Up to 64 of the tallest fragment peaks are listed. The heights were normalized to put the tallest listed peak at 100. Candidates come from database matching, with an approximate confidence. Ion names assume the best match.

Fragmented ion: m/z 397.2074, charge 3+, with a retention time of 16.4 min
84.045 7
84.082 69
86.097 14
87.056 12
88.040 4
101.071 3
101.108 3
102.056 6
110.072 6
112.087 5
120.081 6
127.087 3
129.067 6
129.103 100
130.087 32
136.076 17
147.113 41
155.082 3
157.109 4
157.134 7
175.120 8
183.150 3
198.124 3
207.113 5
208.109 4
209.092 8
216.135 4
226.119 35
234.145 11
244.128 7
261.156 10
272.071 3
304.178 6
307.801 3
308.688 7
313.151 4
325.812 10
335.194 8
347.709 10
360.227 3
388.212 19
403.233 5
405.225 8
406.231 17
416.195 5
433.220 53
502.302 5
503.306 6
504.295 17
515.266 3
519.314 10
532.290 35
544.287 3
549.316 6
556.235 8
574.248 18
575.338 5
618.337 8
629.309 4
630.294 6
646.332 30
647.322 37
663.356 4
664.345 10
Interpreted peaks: y1 at 147.11; y2 at 234.15; y3 at 335.19; y4 at 406.23; y5 at 519.31; y6^2+ at 308.69; b6 at 574.25; y1-H2O at 129.10; y1-NH3 at 130.09; y2-H2O at 216.14; b6-H2O at 556.24; a1 at 101.11; E-H2O immonium at 84.05; K-NH3 immonium at 84.08; L/I immonium at 86.10; D immonium at 88.04; E immonium at 102.06
Peptide call: KEGSDGPLATSK [99%]
Mods: none
Formula: C49H84N14O20
Calculated mass: 1188.5986 Da
Mass error: +1.5 ppm
Matched intensity: 44%
Cleavages seen: 6 of 11
Organism: Homo sapiens
Precursor neutral mass: 1188.600 Da

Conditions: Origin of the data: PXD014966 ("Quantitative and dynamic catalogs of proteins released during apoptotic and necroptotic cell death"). The biological material was derived from Homo sapiens. Digest: trypsin. Precursors were fragmented using HCD.